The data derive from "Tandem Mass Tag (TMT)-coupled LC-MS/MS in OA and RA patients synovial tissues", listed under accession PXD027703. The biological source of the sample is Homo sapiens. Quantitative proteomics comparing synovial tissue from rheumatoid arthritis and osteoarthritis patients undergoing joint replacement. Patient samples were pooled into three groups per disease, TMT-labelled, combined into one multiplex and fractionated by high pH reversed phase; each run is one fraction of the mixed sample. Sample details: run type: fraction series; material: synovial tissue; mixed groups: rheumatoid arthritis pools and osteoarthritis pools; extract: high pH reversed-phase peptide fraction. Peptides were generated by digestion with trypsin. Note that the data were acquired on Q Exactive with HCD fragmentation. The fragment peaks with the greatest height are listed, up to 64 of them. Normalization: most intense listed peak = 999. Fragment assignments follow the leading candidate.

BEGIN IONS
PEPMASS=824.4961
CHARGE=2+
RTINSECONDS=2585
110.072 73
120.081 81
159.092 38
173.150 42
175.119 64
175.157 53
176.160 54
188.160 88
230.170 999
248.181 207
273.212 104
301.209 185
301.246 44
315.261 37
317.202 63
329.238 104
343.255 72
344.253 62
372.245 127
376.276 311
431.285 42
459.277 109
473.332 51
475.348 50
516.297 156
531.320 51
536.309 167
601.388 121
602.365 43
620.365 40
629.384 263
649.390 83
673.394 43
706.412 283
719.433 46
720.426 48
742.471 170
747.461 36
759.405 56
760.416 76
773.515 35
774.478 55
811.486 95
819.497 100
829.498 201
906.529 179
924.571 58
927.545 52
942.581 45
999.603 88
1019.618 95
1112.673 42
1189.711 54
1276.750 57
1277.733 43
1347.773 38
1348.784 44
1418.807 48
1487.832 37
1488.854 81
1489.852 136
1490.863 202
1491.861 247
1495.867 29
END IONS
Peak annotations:
376.28  y1
536.31  y2
649.39  y3
706.41  y4
819.50  y5
906.53  y6
1019.62  y7
1189.71  y9
1276.75  y10
1347.77  y11
301.21  b1
372.25  b2
459.28  b3
516.30  b4
629.38  b5
742.47  b6
829.50  b7
942.58  b8
999.60  b9
811.49  b7-H2O
924.57  b8-H2O
273.21  a1
344.25  a2
431.29  a3
601.39  a5
230.17  whole tag
1348.78  y11 M+1
First choice: [TMT6plex]-AASGLLSIGLC[Carbamidomethyl]K[TMT6plex] - near certain
Modifications: a TMT 6/10/11-plex tag on the N-terminus, carbamidomethylation on C11 and a TMT 6/10/11-plex tag on K12
Elemental formula: C67[13C]8H132N16[15N]2O20S
Monoisotopic mass: 1646.9795 Da
Error: -1.1 ppm
Explained intensity: 62%
Bond coverage: 11 of 11
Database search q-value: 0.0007
Species: Homo sapiens